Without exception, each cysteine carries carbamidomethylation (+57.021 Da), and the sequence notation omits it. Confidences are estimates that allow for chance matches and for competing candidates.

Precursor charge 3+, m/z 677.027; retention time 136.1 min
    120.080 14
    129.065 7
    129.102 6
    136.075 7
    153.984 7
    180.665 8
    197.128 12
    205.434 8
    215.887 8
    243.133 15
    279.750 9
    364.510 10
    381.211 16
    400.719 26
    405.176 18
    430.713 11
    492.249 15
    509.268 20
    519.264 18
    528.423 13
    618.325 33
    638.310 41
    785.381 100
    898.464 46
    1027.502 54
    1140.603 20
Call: QLNYVVTAIEIFEQYAK (secure, 99%)
Modified residues: none
Chemical formula: C95H145N21O28
Calculated mass: 2028.0568 Da
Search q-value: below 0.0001
Order not fixed by the main ion series: Q1-Y4, V6-A8, Y15-K17
Ion assignments:
120.080  Imm-F
129.102  y(1)-H2O
136.075  Imm-Y
243.133  internal IE
381.211  y(3)
405.176  internal FEQ
492.249  y(4)-NH3
509.268  y(4)
519.264  b(4)
618.325  b(5)
638.310  y(5)
785.381  y(6)
898.464  y(7)
1027.502  y(8)
1140.603  y(9)

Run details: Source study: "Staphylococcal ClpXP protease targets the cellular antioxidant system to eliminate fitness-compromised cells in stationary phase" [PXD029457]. Organism(s): Staphylococcus aureus. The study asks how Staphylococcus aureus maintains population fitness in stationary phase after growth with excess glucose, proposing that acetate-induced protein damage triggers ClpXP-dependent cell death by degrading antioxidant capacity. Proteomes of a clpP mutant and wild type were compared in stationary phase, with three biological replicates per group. Digestion protease: trypsin. Acquisition instrument: Orbitrap Fusion Lumos.